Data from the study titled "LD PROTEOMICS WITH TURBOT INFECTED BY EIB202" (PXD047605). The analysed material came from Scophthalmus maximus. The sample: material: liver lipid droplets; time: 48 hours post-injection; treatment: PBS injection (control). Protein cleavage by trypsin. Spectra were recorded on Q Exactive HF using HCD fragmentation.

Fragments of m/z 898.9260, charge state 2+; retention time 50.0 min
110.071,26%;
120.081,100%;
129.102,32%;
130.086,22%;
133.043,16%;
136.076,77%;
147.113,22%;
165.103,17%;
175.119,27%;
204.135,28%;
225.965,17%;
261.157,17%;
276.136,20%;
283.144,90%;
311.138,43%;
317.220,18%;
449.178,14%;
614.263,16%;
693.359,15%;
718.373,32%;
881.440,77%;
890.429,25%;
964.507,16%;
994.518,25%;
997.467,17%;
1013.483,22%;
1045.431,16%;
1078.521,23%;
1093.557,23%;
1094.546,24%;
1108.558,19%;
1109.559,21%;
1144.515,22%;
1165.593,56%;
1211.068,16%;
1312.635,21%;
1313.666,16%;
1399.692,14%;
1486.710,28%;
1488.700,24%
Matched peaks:
| m/z | ion |
|---|---|
| 120.08 | Imm-F |
| 129.10 | y1-H2O |
| 130.09 | y1-NH3 |
| 136.08 | Imm-Y |
| 147.11 | y1 |
| 283.14 | a2 |
| 311.14 | b2 |
| 614.26 | b5-H2O |
| 718.37 | y6 |
| 881.44 | y7 |
| 890.43 | precursor-NH3^2 |
| 994.52 | y8 |
| 1108.56 | y9 |
| 1109.56 | y9 13C |
| 1165.59 | y10 |
| 1312.64 | y11 |
| 1399.69 | y12 |
| 1486.71 | y13 |
ID: YFSSFGNLYNSE[Carbamidomethyl]AIK
P(correct): 55%
Alternative assignments: none in contention
Measured neutral mass: 1795.837 Da